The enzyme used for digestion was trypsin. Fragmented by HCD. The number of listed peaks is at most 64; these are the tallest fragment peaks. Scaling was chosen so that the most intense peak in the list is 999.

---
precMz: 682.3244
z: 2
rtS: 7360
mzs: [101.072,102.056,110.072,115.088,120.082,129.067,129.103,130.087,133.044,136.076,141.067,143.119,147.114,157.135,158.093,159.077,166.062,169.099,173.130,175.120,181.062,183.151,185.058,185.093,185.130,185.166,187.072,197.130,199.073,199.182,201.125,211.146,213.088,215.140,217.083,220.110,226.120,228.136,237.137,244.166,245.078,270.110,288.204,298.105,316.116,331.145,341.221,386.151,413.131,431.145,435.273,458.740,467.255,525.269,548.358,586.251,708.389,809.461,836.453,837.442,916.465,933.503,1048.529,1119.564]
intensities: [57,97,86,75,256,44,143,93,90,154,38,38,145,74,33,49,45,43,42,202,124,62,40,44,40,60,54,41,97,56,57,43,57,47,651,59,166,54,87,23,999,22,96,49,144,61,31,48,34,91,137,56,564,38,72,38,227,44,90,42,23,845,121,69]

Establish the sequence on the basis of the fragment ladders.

Given a precursor m/z of 682.3244 and a charge of 2+, the neutral mass equals 1362.634 Da.

The y-ion series, read from the C-terminus, with a start of 19.018 (water plus a proton):
y1 175.120: +156.102 = R
y2 288.204: +113.084 = L/I
y3 435.273: +147.069 = F
y4 548.358: +113.085 = L/I
y5 708.389: +160.031 = C(+57.02)
y6 836.453: +128.064 = Q
y7 933.503: +97.050 = P
y8 1048.529: +115.026 = D
y9 1119.564: +71.035 = A
From the last y ion to the whole peptide (MH+): 244.08 = a mass that would fit D + E, or M(+15.99) + P

The b series is read from the N-terminus and starts from a proton (1.007):
b2 245.078: +244.071 = a mass that would fit D + E, or M(+15.99) + P
b3 316.116: +71.038 = A
b4 431.145: +115.029 = D

So far the sequence reads [244.071 Da]ADPQC[Carbamidomethyl]LFLR, with masses in place of the unread parts. I and L are not distinguished.

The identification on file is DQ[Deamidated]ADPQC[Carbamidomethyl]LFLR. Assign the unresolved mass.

The gap of 244.071 is DQ[Deamidated], calculated 244.070.
The whole peptide comes to 1362.624 Da, against 1362.634 measured.

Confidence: 99%
Labelled peaks:
y1 +R	175.120
y2 +L	288.204
y3 +F	435.273
y4 +L	548.358
y5 +C[Carbamidomethyl]	708.389
y6 +Q	836.453
y7 +P	933.503
y7 2+	467.255
y8 +D	1048.529
y9 +A	1119.564
b2 +DQ[Deamidated]	245.078
b3 +A	316.116
b4 +D	431.145
y1-NH3	158.093
y7-NH3 2+	458.740
b3-H2O	298.105
b4-H2O	413.131
a2	217.083
int. AD-CO	159.077
int. DP-CO	185.093
int. AD	187.072
int. DP	213.088
int. PQ	226.120
int. PQC[Carbamidomethyl]	386.151
imm(Q)	101.072
imm(F)	120.082
imm(C(cam))	133.044